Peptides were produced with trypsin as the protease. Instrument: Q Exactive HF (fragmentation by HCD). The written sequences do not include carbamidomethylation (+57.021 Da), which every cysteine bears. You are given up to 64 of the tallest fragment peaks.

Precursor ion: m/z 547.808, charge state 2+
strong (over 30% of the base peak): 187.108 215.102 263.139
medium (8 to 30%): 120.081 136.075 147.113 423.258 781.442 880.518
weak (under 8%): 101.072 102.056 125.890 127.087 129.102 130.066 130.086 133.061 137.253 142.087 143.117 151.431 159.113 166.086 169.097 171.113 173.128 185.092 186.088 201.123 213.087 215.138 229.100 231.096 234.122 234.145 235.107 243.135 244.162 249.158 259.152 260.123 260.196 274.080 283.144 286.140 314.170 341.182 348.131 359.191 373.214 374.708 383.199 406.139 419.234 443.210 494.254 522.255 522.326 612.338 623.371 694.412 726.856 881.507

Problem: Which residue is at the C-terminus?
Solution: K, that is, lysine.

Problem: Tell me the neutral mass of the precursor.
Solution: 1093.601 Da, found by subtracting 1.00728 from the m/z and multiplying the difference by 2.

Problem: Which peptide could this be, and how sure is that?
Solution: DVVSATVYIK [very high]

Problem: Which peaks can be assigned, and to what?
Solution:
129.102  y1-H2O
130.086  y1-NH3
136.075  immonium Y
147.113  y1
173.128  internal TV-CO
187.108  a2
201.123  internal TV
215.102  b2
260.123  internal SAT
260.196  y2
263.139  internal VY
314.170  b3
359.191  internal VSAT
423.258  y3
522.326  y4
623.371  y5
694.412  y6
781.442  y7
880.518  y8

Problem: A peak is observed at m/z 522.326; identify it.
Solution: The ion observed at m/z 522.326 is y4. It represents the last 4 residues (VYIK), charge 1+.